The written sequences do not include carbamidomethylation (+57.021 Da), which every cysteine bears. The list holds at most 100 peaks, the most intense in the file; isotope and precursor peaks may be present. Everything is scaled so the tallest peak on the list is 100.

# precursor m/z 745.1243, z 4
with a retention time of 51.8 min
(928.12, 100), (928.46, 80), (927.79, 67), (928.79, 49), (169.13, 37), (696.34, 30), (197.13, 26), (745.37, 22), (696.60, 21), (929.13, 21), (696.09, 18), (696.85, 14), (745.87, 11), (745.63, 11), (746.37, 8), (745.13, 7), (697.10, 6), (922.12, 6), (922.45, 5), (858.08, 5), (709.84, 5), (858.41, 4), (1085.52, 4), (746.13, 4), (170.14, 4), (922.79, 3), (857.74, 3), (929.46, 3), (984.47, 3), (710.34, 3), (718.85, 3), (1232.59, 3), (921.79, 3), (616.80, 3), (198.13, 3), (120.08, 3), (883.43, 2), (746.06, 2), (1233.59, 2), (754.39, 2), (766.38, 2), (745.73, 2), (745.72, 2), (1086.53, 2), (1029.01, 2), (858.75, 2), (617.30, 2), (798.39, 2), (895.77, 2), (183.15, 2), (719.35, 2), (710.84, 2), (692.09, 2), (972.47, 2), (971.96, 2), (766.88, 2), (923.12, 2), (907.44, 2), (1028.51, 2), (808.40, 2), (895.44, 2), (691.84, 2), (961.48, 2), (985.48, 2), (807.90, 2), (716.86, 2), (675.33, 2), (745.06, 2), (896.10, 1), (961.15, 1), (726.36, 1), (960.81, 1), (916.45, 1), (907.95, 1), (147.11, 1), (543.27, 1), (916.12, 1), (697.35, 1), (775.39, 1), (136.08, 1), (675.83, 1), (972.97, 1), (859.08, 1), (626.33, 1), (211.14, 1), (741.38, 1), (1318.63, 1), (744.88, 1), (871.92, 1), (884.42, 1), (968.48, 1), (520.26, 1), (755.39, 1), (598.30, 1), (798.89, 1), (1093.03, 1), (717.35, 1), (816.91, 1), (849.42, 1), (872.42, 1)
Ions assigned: 147.11 [y1], 626.33 [y5], 754.39 [y6], 883.43 [y7], 984.47 [y8], 1085.52 [y9], 543.27 [y9^2], 1232.59 [y10], 616.80 [y10^2], 716.86 [y12^2], 798.39 [y13^2], 871.92 [y14^2], 907.44 [y15^2], 971.96 [y16^2], 1028.51 [y17^2], 857.74 [y21^3], 895.44 [y22^3], 927.79 [y23^3], 696.09 [y23^4], 960.81 [y24^3], 197.13 [b2], 816.91 [b14^2], 807.90 [b14-18^2], 169.13 [a2], 745.13 [precursor^4], 183.15 [PI-28 internal], 211.14 [PI internal], 598.30 [PISYH internal], 726.36 [PISYHQ internal], 120.08 [imm. F], 136.08 [imm. Y], 170.14 [a2 M+1], 198.13 [b2 M+1], 617.30 [y10^2 M+1], 696.34 [y23^4 M+1], 696.60 [y23^4 M+2], 696.85 [y23^4 M+3], 755.39 [y6 M+1], 798.89 [y13^2 M+1], 808.40 [b14-18^2 M+1], 858.08 [y21^3 M+1], 858.41 [y21^3 M+2], 858.75 [y21^3 M+3], 872.42 [y14^2 M+1], 884.42 [y7 M+1], 895.77 [y22^3 M+1], 896.10 [y22^3 M+2], 907.95 [y15^2 M+1], 928.12 [y23^3 M+1], 928.46 [y23^3 M+2], 928.79 [y23^3 M+3], 961.15 [y24^3 M+1], 961.48 [y24^3 M+2], 972.47 [y16^2 M+1], 972.97 [y16^2 M+2], 985.48 [y8 M+1], 1029.01 [y17^2 M+1], 1086.53 [y9 M+1], 1233.59 [y10 M+1]
Best hit: PVPISYHQLEAFYSIFTTEQQDHVK
Estimated confidence: very high, 99%
Intensity explained: 78%

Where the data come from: Conditions of this sample: run type: standard. These are HCD spectra. Source: synthetic peptides.